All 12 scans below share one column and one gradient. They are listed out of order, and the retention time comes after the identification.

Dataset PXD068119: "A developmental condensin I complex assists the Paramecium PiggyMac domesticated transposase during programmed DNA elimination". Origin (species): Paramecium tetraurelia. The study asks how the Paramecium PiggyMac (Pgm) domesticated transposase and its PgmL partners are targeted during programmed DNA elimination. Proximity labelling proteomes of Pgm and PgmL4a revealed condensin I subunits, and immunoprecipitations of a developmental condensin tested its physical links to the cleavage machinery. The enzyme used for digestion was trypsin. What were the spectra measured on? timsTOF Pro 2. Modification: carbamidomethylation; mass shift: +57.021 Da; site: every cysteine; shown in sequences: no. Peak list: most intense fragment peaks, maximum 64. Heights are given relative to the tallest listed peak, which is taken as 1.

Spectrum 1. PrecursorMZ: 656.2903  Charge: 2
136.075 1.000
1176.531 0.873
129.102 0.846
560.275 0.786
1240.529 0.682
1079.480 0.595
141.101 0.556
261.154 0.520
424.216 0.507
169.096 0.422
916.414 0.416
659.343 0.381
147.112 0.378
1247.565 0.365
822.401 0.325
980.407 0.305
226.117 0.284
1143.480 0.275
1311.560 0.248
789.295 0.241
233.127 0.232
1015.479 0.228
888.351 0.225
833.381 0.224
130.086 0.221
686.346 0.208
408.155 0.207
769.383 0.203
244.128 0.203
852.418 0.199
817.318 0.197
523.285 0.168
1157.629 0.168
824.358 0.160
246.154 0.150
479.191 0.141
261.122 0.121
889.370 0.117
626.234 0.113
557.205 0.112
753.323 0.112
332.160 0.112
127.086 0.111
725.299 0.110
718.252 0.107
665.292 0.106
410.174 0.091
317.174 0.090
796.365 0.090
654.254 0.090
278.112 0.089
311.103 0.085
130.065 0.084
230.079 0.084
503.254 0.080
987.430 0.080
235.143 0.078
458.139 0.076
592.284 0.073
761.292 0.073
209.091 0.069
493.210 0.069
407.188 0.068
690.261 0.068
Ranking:
1) APYM[Oxidation]M[Oxidation]YVYNK (99%)
Annotation: 129.102 = y(1)-H2O+, 130.086 = y(1)-NH3+, 136.075 = immonium Y, 141.101 = a(2)+, 147.112 = y(1)+, 169.096 = b(2)+, 233.127 = internal-PY-CO, 244.128 = y(2)-NH3+, 261.122 = internal-PY, 261.154 = y(2)+, 278.112 = internal-YN, 311.103 = internal-YM[Oxidation], 332.160 = b(3)+, 407.188 = y(3)-NH3+, 408.155 = internal-PYM[Oxidation], 424.216 = y(3)+, 458.139 = internal-YM[Oxidation]M[Oxidation], 479.191 = b(4)+, 523.285 = y(4)+, 557.205 = internal-M[Oxidation]M[Oxidation]YV, 626.234 = b(5)+, 686.346 = y(5)+, 718.252 = internal-PYM[Oxidation]M[Oxidation]Y, 761.292 = a(6)+, 769.383 = y(6)-CH4SO+, 789.295 = b(6)+, 817.318 = internal-PYM[Oxidation]M[Oxidation]YV, 824.358 = b(7)-CH4SO+, 833.381 = y(6)+, 888.351 = b(7)+, 916.414 = y(7)-CH4SO+, 980.407 = y(7)+, 1079.480 = y(8)-CH4SO+, 1143.480 = y(8)+, 1176.531 = y(9)-CH4SO+, 1240.529 = y(9)+, 1311.560 = p+
Probable co-eluting peptide: NAHSATTWSGQYVGGAEAR, charge 3, m/z 654.97; its peaks: 246.154 = y(2)+, 410.174 = b(4)+, 503.254 = y(5)+, 560.275 = y(6)+, 659.343 = y(7)+, 822.401 = y(8)+
RT: 33.0 min

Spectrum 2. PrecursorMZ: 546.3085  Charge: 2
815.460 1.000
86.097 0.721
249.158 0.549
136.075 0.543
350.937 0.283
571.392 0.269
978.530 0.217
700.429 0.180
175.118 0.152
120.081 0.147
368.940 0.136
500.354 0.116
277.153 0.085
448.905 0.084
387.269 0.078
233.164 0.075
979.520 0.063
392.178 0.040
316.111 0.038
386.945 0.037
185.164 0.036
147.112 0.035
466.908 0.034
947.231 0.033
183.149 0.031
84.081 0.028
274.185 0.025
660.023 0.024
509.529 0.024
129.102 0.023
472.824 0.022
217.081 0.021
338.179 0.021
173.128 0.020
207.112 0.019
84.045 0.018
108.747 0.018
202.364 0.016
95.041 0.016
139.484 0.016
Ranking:
1) LYDEAILVR (99%)
Annotation: 84.045 = immonium E-H2O, 86.097 = immonium L/I, 136.075 = immonium Y, 175.118 = y(1)+, 249.158 = a(2)+, 274.185 = y(2)+, 277.153 = b(2)+, 316.111 = internal-DEA, 387.269 = y(3)+, 392.178 = b(3)+, 500.354 = y(4)+, 571.392 = y(5)+, 700.429 = y(6)+, 815.460 = y(7)+, 978.530 = y(8)+
RT: 51.9 min

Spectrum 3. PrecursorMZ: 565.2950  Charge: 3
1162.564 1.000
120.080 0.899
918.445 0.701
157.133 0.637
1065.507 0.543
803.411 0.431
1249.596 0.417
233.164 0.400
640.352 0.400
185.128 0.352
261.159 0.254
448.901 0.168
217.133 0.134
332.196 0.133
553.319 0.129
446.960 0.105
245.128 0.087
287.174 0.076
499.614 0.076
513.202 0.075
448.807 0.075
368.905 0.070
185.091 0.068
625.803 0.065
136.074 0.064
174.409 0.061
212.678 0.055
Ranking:
1) ALFLSPFDYSHAAVR (99%)
Annotation: 120.080 = immonium F, 136.074 = immonium Y, 157.133 = a(2)+, 185.091 = internal-SP, 185.128 = b(2)+, 217.133 = internal-PF-CO, 233.164 = internal-LF-CO, 245.128 = internal-PF, 261.159 = internal-LF, 332.196 = b(3)+, 553.319 = y(5)+, 640.352 = y(6)+, 803.411 = y(7)+, 918.445 = y(8)+, 1065.507 = y(9)+, 1162.564 = y(10)+, 1249.596 = y(11)+
RT: 67.7 min

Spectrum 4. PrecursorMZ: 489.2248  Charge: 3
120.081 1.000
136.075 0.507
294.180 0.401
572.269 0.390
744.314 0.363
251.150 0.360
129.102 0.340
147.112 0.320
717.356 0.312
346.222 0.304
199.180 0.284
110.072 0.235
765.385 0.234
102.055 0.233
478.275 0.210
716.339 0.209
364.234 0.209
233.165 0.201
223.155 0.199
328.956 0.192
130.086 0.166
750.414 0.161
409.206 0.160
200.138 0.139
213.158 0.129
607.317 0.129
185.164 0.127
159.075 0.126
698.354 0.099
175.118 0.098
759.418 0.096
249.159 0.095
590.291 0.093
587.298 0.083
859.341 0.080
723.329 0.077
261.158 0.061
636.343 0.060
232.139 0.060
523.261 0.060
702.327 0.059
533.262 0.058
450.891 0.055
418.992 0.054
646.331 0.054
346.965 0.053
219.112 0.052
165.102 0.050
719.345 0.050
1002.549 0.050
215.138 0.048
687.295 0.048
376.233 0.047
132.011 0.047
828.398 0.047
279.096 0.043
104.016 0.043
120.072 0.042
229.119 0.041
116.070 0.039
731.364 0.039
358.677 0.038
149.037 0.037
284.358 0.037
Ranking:
1) HLLNEDGDYDFK (99%)
Annotation: 102.055 = immonium E, 110.072 = immonium H, 120.081 = immonium F, 129.102 = y(1)-H2O+, 130.086 = y(1)-NH3+, 136.075 = immonium Y, 147.112 = y(1)+, 223.155 = a(2)+, 251.150 = b(2)+, 279.096 = internal-DY, 294.180 = y(2)+, 346.222 = b(3)-H2O+, 364.234 = b(3)+, 409.206 = y(3)+, 478.275 = b(4)+, 572.269 = y(4)+, 590.291 = b(5)-NH3+, 607.317 = b(5)+, 687.295 = y(5)+, 744.314 = y(6)+, 859.341 = y(7)+
RT: 40.4 min

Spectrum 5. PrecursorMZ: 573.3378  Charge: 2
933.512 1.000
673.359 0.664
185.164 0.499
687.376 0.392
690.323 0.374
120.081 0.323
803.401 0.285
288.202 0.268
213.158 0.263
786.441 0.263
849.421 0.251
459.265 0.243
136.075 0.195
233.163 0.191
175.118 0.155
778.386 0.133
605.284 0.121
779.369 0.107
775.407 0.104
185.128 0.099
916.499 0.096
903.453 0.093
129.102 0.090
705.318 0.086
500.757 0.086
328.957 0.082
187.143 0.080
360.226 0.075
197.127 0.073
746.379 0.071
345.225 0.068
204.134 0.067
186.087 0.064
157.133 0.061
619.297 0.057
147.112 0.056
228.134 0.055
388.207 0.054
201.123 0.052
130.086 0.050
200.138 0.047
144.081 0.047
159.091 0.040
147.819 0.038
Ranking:
1) IVFIGNQAVGK (99%)
Annotation: 120.081 = immonium F, 129.102 = y(1)-H2O+, 130.086 = y(1)-NH3+, 147.112 = y(1)+, 185.164 = a(2)+, 204.134 = y(2)+, 213.158 = b(2)+, 228.134 = internal-AVG, 360.226 = b(3)+, 673.359 = y(7)+, 786.441 = y(8)+, 933.512 = y(9)+
RT: 47.0 min

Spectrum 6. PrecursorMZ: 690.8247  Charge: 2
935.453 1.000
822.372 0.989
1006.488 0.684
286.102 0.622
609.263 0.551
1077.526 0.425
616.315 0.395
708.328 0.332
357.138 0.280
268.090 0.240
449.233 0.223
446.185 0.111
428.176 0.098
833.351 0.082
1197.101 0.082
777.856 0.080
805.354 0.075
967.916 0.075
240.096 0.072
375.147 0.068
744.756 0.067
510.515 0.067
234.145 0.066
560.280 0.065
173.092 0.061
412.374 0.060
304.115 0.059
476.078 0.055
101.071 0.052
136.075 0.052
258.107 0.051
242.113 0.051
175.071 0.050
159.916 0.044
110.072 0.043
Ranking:
1) DSTAALNVCNTSK (99%)
Annotation: 173.092 = internal-TA, 175.071 = a(2)+, 234.145 = y(2)+, 286.102 = b(3)-H2O+, 304.115 = b(3)+, 357.138 = b(4)-H2O+, 375.147 = b(4)+, 428.176 = b(5)-H2O+, 446.185 = b(5)+, 449.233 = y(4)+, 609.263 = y(5)+, 708.328 = y(6)+, 805.354 = y(7)-NH3+, 822.372 = y(7)+, 935.453 = y(8)+, 1006.488 = y(9)+, 1077.526 = y(10)+
RT: 28.8 min

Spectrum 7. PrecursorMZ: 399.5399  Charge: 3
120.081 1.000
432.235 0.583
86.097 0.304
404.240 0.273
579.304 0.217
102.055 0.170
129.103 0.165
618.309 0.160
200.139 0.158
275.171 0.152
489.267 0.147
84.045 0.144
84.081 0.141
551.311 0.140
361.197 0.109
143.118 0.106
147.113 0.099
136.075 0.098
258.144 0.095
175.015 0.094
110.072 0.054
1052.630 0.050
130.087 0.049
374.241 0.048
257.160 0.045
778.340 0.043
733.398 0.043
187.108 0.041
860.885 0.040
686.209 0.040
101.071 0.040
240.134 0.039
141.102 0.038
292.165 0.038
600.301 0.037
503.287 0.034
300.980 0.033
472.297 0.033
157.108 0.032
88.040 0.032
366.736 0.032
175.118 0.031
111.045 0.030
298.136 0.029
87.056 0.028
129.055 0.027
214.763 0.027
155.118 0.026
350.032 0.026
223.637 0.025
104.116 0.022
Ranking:
1) RFGAFEDVQK (99%)
Annotation: 84.045 = immonium E-H2O, 84.081 = immonium K-NH3, 88.040 = immonium D, 101.071 = immonium Q, 102.055 = immonium E, 120.081 = immonium F, 129.103 = y(1)-H2O+, 130.087 = y(1)-NH3+, 147.113 = y(1)+, 257.160 = y(2)-H2O+, 258.144 = y(2)-NH3+, 275.171 = y(2)+, 361.197 = b(3)+, 374.241 = y(3)+, 404.240 = a(4)+, 432.235 = b(4)+, 489.267 = y(4)+, 551.311 = a(5)+, 579.304 = b(5)+, 600.301 = y(5)-H2O+, 618.309 = y(5)+
RT: 29.3 min

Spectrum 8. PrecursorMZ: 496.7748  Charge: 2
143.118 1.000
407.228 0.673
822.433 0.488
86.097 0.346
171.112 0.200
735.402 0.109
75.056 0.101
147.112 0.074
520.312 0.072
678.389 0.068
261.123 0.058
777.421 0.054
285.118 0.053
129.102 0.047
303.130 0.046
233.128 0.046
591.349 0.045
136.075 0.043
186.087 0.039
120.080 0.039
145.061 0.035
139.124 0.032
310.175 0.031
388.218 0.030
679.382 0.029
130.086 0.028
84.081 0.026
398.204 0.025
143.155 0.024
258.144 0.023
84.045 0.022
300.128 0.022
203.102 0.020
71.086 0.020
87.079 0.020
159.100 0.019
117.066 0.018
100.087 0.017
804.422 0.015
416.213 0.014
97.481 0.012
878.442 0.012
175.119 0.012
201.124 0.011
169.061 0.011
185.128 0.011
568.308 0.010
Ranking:
1) GISGSALPYK (99%)
Annotation: 84.081 = immonium K-NH3, 86.097 = immonium L/I, 117.066 = internal-SG-CO, 129.102 = y(1)-H2O+, 130.086 = y(1)-NH3+, 136.075 = immonium Y, 143.118 = a(2)+, 145.061 = internal-SG, 147.112 = y(1)+, 171.112 = b(2)+, 185.128 = internal-AL, 201.124 = internal-IS, 233.128 = internal-PY-CO, 258.144 = b(3)+, 261.123 = internal-PY, 303.130 = internal-SGSA, 310.175 = y(2)+, 407.228 = y(3)+, 520.312 = y(4)+, 568.308 = b(7)-H2O+, 591.349 = y(5)+, 735.402 = y(7)+, 804.422 = y(8)-H2O+, 822.433 = y(8)+
RT: 34.3 min

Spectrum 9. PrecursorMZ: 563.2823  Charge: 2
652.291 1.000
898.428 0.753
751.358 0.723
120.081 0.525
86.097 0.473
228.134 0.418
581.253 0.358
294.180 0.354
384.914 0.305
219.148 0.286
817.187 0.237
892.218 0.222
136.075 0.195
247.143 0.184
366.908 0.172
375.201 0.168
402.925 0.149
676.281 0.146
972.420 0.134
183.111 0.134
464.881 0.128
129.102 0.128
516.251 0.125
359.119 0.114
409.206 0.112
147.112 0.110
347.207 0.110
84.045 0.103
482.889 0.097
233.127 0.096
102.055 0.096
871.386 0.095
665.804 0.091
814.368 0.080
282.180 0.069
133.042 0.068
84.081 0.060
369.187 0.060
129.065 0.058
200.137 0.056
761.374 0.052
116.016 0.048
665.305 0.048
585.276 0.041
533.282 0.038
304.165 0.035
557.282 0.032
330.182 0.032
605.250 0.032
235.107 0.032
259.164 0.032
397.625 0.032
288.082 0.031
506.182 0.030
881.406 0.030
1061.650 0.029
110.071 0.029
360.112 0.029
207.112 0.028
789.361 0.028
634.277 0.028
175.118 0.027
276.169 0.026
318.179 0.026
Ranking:
1) AGVFVAGDDFK (99%)
Annotation: 84.081 = immonium K-NH3, 120.081 = immonium F, 129.065 = b(2)+, 129.102 = y(1)-H2O+, 147.112 = y(1)+, 200.137 = a(3)+, 219.148 = internal-VF-CO, 228.134 = b(3)+, 247.143 = internal-VF, 276.169 = y(2)-H2O+, 288.082 = internal-GDD, 294.180 = y(2)+, 304.165 = internal-GVF, 318.179 = internal-FVA, 347.207 = a(4)+, 359.119 = internal-AGDD, 375.201 = b(4)+, 409.206 = y(3)+, 581.253 = y(5)+, 634.277 = y(6)-H2O+, 652.291 = y(6)+, 751.358 = y(7)+, 814.368 = b(9)-H2O+, 881.406 = y(8)-NH3+, 898.428 = y(8)+
RT: 48.8 min

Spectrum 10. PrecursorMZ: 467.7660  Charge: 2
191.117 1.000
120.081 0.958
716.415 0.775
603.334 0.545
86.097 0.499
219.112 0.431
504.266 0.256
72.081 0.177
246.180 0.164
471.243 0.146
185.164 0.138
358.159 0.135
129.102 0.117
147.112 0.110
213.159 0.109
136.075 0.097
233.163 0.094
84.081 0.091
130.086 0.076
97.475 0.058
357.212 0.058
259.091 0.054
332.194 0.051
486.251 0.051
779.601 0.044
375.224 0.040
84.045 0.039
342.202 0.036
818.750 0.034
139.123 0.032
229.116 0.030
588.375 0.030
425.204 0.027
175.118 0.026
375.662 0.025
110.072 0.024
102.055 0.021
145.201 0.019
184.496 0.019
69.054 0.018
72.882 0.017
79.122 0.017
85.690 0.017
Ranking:
1) AFLVEEVK (99%)
Annotation: 72.081 = immonium V, 84.045 = immonium E-H2O, 84.081 = immonium K-NH3, 86.097 = immonium L/I, 102.055 = immonium E, 120.081 = immonium F, 129.102 = y(1)-H2O+, 130.086 = y(1)-NH3+, 147.112 = y(1)+, 185.164 = internal-LV-CO, 191.117 = a(2)+, 213.159 = internal-LV, 219.112 = b(2)+, 229.116 = internal-VE, 246.180 = y(2)+, 259.091 = internal-EE, 332.194 = b(3)+, 342.202 = internal-LVE, 357.212 = y(3)-H2O+, 358.159 = internal-VEE, 375.224 = y(3)+, 471.243 = internal-LVEE, 486.251 = y(4)-H2O+, 504.266 = y(4)+, 603.334 = y(5)+, 716.415 = y(6)+
RT: 44.4 min

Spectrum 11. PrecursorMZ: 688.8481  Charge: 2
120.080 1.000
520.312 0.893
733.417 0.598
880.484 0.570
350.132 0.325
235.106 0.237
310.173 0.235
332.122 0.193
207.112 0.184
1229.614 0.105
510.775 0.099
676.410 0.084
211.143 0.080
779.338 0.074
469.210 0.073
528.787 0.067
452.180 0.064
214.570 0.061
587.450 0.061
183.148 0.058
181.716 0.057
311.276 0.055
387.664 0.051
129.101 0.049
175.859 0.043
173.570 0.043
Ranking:
1) FSDFFGGVPIYK (99%)
Annotation: 120.080 = immonium F, 129.101 = y(1)-H2O+, 183.148 = internal-PI-CO, 207.112 = a(2)+, 211.143 = internal-PI, 235.106 = b(2)+, 310.173 = y(2)+, 332.122 = b(3)-H2O+, 350.132 = b(3)+, 520.312 = y(4)+, 676.410 = y(6)+, 733.417 = y(7)+, 880.484 = y(8)+, 1229.614 = y(11)+
RT: 75.9 min

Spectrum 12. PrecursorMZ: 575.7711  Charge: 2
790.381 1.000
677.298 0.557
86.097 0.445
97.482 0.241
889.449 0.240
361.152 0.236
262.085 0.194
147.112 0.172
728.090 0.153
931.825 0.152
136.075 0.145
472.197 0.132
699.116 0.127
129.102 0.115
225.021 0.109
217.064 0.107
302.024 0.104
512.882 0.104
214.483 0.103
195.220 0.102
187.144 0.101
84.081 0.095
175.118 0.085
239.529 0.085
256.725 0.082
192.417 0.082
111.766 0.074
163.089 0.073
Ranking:
1) M[Oxidation]NVLNDCLR (99%)
Annotation: 86.097 = immonium L/I, 175.118 = y(1)+, 262.085 = b(2)+, 361.152 = b(3)+, 677.298 = y(5)+, 790.381 = y(6)+, 889.449 = y(7)+
RT: 34.2 min